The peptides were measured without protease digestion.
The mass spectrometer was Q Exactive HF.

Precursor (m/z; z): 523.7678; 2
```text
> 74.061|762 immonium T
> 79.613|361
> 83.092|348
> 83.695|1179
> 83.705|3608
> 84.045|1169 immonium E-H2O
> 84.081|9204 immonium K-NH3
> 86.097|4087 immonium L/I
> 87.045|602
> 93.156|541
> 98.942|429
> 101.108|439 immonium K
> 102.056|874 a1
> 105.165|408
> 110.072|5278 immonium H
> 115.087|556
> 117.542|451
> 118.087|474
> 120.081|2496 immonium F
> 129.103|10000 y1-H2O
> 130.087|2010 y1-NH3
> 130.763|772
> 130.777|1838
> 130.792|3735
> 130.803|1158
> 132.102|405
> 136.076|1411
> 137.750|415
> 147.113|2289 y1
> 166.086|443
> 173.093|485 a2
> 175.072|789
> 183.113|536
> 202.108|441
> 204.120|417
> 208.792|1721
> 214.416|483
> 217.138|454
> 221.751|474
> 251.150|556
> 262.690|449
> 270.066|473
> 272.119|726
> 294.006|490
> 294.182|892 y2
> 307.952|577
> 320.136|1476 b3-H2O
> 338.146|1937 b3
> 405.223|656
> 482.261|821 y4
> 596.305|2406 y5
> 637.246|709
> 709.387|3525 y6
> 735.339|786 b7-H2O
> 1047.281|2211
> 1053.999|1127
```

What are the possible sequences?
EAHLNTSFK
Confidence in the match: 0.99
Also possible: none

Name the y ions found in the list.
y1, y2, y4, y5 and y6.